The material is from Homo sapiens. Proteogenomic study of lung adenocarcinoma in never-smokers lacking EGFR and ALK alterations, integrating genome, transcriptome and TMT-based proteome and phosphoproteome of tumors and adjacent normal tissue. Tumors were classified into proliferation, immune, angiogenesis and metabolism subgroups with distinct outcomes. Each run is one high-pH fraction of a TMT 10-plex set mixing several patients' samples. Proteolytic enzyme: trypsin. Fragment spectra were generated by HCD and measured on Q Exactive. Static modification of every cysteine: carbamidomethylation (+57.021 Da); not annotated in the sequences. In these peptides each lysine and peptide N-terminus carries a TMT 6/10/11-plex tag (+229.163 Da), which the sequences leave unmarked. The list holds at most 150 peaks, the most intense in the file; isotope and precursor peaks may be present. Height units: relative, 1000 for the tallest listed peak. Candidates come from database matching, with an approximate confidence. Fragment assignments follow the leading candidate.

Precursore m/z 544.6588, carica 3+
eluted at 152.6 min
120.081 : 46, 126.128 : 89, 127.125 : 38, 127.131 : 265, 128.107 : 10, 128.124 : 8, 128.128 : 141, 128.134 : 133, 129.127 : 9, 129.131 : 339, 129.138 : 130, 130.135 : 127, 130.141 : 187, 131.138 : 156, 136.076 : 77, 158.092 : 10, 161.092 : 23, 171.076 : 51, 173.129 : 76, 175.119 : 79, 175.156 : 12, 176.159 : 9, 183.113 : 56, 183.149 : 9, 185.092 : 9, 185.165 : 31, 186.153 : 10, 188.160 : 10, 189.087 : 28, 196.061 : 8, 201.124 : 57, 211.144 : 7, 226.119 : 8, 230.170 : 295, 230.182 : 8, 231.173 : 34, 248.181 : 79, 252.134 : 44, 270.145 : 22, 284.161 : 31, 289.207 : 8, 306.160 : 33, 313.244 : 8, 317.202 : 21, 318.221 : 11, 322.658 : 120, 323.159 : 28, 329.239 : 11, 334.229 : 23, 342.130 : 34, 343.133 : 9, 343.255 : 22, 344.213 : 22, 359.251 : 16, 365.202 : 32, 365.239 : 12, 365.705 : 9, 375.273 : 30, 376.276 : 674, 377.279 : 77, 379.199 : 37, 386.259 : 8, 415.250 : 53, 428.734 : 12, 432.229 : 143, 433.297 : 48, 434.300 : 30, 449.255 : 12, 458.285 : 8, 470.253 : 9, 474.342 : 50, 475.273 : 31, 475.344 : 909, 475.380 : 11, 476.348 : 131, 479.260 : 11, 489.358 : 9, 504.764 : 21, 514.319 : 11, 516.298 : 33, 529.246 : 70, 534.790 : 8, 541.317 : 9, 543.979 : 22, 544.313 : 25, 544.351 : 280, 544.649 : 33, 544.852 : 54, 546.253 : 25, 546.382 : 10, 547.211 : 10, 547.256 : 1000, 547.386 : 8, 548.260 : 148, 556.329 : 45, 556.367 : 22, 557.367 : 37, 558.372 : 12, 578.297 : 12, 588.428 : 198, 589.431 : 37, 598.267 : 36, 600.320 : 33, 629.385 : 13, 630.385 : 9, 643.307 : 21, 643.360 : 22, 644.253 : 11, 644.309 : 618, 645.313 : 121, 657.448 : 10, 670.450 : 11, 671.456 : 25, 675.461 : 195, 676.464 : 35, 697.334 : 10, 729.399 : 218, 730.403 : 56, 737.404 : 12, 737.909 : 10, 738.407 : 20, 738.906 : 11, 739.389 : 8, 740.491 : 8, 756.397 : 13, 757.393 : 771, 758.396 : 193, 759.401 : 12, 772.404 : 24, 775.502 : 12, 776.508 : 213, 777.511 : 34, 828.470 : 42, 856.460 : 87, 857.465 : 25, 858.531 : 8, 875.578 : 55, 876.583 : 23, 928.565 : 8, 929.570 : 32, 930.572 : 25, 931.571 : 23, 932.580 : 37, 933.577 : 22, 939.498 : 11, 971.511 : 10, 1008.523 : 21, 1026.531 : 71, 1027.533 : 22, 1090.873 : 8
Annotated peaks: 126.128 (reporter ion) | 127.125 (reporter ion) | 127.131 (reporter ion) | 128.124 (reporter ion) | 128.128 (reporter ion) | 128.134 (reporter ion) | 129.127 (reporter ion) | 129.131 (reporter ion) | 129.138 (reporter ion) | 130.135 (reporter ion) | 130.141 (reporter ion) | 131.138 (reporter ion) | 161.092 (internal TS-CO) | 171.076 (internal TS-H2O) | 173.129 (internal VT-CO) | 183.113 (internal VT-H2O) | 183.149 (internal PI-CO) | 189.087 (internal TS) | 201.124 (internal VT) | 211.144 (internal PI) | 230.170 (intact tag) | 231.173 (intact tag isotope) | 289.207 (a1) | 317.202 (b1) | 359.251 (y1-NH3) | 376.276 (y1) | 377.279 (y1 isotope) | 432.229 (b2) | 475.344 (y2) | 476.348 (y2 isotope) | 529.246 (b3-H2O) | 547.256 (b3) | 548.260 (b3 isotope) | 588.428 (y3) | 589.431 (y3 isotope) | 644.309 (b4) | 645.313 (b4 isotope) | 657.448 (y4-H2O) | 675.461 (y4) | 676.464 (y4 isotope) | 729.399 (a5) | 730.403 (a5 isotope) | 739.389 (b5-H2O) | 757.393 (b5) | 758.396 (b5 isotope) | 759.401 (b5 2nd isotope) | 776.508 (y5) | 777.511 (y5 isotope) | 828.470 (a6) | 856.460 (b6) | 857.465 (b6 isotope) | 875.578 (y6) | 876.583 (y6 isotope) | 939.498 (b7-H2O) | 1026.531 (b8-H2O) | 1027.533 (b8-H2O isotope)
Likeliest peptide: SDDPIVTSLVK
Probability correct: 0.99
Other contenders: none
Modifications: only the fixed ones | Molecular formula: C67[13C]8H128N14[15N]2O23 | Calculated monoisotopic mass: 1630.9547 Da | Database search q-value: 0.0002 | Source protein: Probable ATP-dependent RNA helicase DDX60 (DDX60, Q8IY21) | Organism: Homo sapiens